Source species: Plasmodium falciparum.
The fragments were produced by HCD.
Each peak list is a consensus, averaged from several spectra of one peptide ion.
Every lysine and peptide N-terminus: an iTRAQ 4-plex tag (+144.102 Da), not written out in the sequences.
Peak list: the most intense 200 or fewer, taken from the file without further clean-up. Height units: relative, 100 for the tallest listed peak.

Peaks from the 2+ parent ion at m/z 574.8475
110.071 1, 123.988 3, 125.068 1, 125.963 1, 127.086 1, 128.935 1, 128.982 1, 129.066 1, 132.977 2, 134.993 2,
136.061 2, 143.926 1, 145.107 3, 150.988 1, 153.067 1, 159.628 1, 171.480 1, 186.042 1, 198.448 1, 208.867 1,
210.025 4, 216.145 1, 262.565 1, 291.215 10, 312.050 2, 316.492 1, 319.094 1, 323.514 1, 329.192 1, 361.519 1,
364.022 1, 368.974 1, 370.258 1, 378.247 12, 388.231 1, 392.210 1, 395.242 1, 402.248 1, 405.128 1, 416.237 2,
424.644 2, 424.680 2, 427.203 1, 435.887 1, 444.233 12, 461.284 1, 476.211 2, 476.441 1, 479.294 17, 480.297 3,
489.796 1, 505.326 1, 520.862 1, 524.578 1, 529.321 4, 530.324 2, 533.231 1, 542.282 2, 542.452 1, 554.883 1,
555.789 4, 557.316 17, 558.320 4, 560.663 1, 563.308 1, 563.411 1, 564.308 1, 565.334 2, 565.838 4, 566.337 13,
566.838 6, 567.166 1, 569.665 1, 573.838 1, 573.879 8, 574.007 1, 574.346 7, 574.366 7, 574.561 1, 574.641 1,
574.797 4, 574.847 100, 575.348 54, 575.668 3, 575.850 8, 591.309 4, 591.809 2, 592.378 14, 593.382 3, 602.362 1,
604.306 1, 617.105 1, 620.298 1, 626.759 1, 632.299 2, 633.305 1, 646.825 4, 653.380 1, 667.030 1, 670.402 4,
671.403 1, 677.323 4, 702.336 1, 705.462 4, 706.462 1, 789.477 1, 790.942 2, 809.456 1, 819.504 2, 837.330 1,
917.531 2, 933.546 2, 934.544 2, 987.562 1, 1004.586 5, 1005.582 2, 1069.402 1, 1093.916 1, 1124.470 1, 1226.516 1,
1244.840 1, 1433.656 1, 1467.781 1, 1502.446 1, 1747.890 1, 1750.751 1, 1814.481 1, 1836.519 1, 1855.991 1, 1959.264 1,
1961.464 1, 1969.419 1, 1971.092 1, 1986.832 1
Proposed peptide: ANNLLTSK
Conf.: 99%
Modifications: only the fixed ones; Molecular formula: C44[13C]6H89N13[15N]2O15; Theoretical neutral mass: 1147.6805 Da; Bond coverage: 7 of 7
Fragment assignments:
m/z 574.85: precursor++
m/z 575.35: precursor++ iso1
m/z 479.29: y_3
m/z 557.32: b_4
m/z 592.38: y_4
m/z 566.34: precursor-NH3++
m/z 444.23: b_3
m/z 378.25: y_2
m/z 291.22: y_1
m/z 575.85: precursor++ iso2
m/z 574.37: y_4-H2O
m/z 566.84: precursor-NH3++ iso1
m/z 565.84: precursor-H2O++
m/z 558.32: b_4 iso1
m/z 670.40: b_5
m/z 705.46: y_5
m/z 529.32: a_4
m/z 145.11: whole tag
m/z 593.38: y_4 iso1
m/z 480.30: y_3 iso1
m/z 819.50: y_6
m/z 416.24: a_3
m/z 933.55: y_7
m/z 934.54: y_7 iso1
m/z 530.32: a_4 iso1
m/z 461.28: y_3-H2O
m/z 671.40: b_5 iso1
m/z 653.38: b_5-NH3
m/z 706.46: y_5 iso1
m/z 427.20: b_3-NH3
m/z 216.15: b_1